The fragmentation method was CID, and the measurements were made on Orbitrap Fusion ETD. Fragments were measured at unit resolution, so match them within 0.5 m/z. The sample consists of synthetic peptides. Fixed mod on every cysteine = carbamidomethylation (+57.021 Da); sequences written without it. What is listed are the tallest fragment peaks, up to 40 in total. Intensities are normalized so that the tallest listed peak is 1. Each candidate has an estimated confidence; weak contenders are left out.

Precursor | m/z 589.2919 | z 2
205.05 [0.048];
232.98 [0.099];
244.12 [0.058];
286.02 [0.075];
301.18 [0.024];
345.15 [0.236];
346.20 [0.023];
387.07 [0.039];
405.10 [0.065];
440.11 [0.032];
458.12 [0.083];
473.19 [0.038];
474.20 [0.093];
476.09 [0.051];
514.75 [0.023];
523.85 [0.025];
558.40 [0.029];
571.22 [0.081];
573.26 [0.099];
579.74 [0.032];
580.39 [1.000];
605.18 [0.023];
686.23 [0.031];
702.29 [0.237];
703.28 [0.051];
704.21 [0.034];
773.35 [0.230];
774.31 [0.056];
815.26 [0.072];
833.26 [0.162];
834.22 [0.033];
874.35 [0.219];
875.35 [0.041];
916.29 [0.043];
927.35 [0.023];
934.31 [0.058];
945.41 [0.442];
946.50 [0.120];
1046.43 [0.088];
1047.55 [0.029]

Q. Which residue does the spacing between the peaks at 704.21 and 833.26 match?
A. The two peaks differ by 129.05; this matches glutamate (E), residue mass 129.04.

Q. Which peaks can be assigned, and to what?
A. 244.12 [y(2)] | 345.15 [y(3)] | 474.20 [y(4)] | 573.26 [y(5)] | 702.29 [y(6)] | 773.35 [y(7)] | 874.35 [y(8)] | 945.41 [y(9)] | 473.19 [y(9)^2] | 1046.43 [y(10)] | 523.85 [y(10)^2] | 232.98 [b(2)] | 405.10 [b(4)] | 476.09 [b(5)] | 605.18 [b(6)] | 704.21 [b(7)] | 833.26 [b(8)] | 934.31 [b(9)] | 927.35 [y(9)-H2O] | 286.02 [b(3)-H2O] | 387.07 [b(4)-H2O] | 458.12 [b(5)-H2O] | 686.23 [b(7)-H2O] | 815.26 [b(8)-H2O] | 916.29 [b(9)-H2O] | 205.05 [a(2)] | 580.39 [prec-H2O^2] | 703.28 [y(6) iso1] | 774.31 [y(7) iso1] | 834.22 [b(8) iso1] | 875.35 [y(8) iso1] | 946.50 [y(9) iso1] | 1047.55 [y(10) iso1]

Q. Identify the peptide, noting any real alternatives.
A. MTATAEVETPK - secure, 99%

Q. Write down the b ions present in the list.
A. b2, b4, b5, b6, b7, b8 and b9.

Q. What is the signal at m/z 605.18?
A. m/z 605.18, ion b(6), the first 6 residues (MTATAE), charge 1+.

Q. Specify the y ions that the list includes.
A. y2, y3, y4, y5, y6, y7, y8, y9 and y10.